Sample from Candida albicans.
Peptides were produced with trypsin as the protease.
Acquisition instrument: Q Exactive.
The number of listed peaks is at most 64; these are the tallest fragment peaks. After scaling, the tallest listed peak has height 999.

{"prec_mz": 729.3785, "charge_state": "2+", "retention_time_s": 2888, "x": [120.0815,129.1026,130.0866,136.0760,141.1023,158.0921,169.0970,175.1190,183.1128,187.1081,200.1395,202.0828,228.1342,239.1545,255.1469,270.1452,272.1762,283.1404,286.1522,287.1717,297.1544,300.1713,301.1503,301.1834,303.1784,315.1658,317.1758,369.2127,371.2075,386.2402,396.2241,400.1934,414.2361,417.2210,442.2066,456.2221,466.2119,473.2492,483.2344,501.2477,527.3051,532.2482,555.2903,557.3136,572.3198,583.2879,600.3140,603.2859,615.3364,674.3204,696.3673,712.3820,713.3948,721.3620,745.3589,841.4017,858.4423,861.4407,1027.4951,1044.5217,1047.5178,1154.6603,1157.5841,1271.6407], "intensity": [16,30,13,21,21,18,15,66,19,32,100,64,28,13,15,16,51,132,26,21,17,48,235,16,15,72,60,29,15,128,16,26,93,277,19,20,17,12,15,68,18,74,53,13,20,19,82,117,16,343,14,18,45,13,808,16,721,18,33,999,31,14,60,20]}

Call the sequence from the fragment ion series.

Precursor m/z 729.3785 at 2+ works out to 1456.742 Da neutral mass.

y fragments, read from the C-terminus, starting with one water and one proton (19.018):
y1 175.1190: +156.1012 = R
y2 303.1784: +128.0594 = Q
y3 417.2210: +114.0426 = N
y4 532.2482: +115.0272 = D
y5 603.2859: +71.0377 = A
y6 674.3204: +71.0345 = A
y7 745.3589: +71.0385 = A
y8 858.4423: +113.0834 = L/I
y9 1044.5217: +186.0794 = W
y11 1271.6407: +227.1190 = a gap consistent with A + R, or L/I + N, or Q + V
Remaining mass between the last y ion and MH+: 186.11 = a gap consistent with S + V

b ladder, read from the N-terminal end, beginning with a proton (1.007):
b2 187.1081: +186.1008 = a gap consistent with S + V
b3 301.1503: +114.0422 = N
b4 414.2361: +113.0858 = L/I
b5 600.3140: +186.0779 = W
b6 713.3948: +113.0808 = L/I

Putting the steps together: <gap 186.1008>NLWLAAADNQR. This is not a full sequence. Any L could be I.

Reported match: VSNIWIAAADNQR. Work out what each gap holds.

The gap of 186.1008 is VS, calculated 186.100.
Its calculated mass is 1456.742 Da, and the precursor gives 1456.742.

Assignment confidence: 99%
Peak annotations:
y1-NH3 158.09
b2-H2O 169.10
y1 175.12
b2 187.11
int NI-CO 200.14
int SN 202.08
int NI 228.13
int IW-CO 272.18
b3-H2O 283.14
y2-NH3 286.15
int SNI-H2O 297.15
int IW 300.17
b3 301.15
y2 303.18
int SNI 315.17
int WIA 371.21
a4 386.24
b4-H2O 396.22
y3-NH3 400.19
b4 414.24
y3 417.22
int SNIW 501.25
y4 532.25
a5 572.32
b5-NH3 583.29
b5 600.31
y5 603.29
y6 674.32
b6-NH3 696.37
b6 713.39
y7 745.36
y8 858.44
y9-NH3 1027.50
y9 1044.52
y11 1271.64